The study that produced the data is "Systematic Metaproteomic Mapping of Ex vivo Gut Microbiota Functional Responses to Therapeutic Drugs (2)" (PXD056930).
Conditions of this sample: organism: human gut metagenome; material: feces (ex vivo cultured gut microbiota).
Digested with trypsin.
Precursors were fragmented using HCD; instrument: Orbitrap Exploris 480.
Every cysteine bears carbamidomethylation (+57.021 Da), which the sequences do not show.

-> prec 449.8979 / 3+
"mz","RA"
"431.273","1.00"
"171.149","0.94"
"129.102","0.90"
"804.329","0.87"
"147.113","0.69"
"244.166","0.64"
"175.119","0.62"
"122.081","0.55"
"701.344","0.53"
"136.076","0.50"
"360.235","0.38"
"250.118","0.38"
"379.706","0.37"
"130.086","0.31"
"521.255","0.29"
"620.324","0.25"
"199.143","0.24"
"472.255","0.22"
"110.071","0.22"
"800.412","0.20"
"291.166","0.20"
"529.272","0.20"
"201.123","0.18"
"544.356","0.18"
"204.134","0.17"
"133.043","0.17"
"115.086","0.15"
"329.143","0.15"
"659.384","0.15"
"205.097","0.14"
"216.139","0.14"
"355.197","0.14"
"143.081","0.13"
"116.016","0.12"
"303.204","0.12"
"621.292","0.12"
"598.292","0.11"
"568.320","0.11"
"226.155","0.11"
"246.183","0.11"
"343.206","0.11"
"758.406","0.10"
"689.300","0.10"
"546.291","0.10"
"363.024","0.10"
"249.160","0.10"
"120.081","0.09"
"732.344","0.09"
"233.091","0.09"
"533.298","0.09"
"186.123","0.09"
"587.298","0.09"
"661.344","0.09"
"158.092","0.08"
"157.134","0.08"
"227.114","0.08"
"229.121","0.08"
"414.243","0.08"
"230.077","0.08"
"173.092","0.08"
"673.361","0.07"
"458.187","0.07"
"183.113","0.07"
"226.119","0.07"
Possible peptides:
1) SRVEGCDIAGKR 99%
Molecular formula: C53H94N20O19S
Theoretical neutral mass: 1346.6725 Da
Precursor error: -0.5 ppm
Explained intensity: 29%
Bond coverage: 8 of 11
Measured neutral mass: 1346.672 Da
Explained peaks: {"133.043": "Imm-C(cam)", "158.092": "y1-NH3", "175.119": "y1", "216.139": "y4^2", "227.114": "b2-NH3", "343.206": "b3", "360.235": "y3", "414.243": "y4-NH3", "431.273": "y4", "472.255": "b4", "529.272": "b5", "544.356": "y5", "659.384": "y6", "689.300": "b6", "804.329": "b7"}